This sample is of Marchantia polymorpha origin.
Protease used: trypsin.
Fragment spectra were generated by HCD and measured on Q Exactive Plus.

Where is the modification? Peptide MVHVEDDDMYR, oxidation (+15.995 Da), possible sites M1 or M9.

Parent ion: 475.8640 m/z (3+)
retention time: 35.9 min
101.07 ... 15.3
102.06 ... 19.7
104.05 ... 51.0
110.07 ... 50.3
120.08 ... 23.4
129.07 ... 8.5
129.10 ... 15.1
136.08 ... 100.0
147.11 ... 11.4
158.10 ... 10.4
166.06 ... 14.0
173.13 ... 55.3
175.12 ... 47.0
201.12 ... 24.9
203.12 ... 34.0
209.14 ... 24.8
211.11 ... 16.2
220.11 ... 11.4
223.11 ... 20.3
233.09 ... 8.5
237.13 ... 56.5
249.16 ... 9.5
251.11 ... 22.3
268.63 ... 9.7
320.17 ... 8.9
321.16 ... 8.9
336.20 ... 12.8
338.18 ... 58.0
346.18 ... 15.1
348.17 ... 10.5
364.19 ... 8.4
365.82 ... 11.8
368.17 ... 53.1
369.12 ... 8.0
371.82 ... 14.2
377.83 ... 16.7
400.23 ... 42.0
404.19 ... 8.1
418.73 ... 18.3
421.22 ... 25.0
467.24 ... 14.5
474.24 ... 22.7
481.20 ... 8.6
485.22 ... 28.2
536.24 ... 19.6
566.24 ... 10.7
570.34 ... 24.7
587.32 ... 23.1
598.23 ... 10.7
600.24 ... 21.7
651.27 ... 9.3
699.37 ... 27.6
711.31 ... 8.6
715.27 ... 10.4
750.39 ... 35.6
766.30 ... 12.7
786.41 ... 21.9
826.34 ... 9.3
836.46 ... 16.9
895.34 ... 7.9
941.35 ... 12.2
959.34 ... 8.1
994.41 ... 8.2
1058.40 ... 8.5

Ion evidence (b3 at 368.17, y3 at 485.22 and y4 at 600.24) fits M9, not M1. Site: M9. Peptide: MVHVEDDDM(+15.99)YR.

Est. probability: 0.99
Fragment annotation: 136.08: immonium Y, 338.18: y2, 368.17: b3, 104.05: immonium M, 110.07: immonium H, 175.12: y1, 203.12: a2, 485.22: y3, 421.22: y3-CH4SO, 600.24: y4, 102.06: immonium E, 536.24: y4-CH4SO, 467.24: b4, 336.20: internal VHV, 766.30: y6-CH4SO, 941.35: b8, 566.24: y9-CH4SO++, 598.23: y9++, 715.27: y5, 826.34: b7, 651.27: y5-CH4SO, 320.17: y2-H2O, 321.16: y2-NH3, 481.20: internal HVED, 711.31: b6, 1058.40: y8, 994.41: y8-CH4SO, 959.34: y7, 895.34: y7-CH4SO
Likely co-fragmented peptide: YSEGLPGAR, 2+, precursor 475.24. Ions: 400.23: y4, 570.34: y6, 699.37: y7, 786.41: y8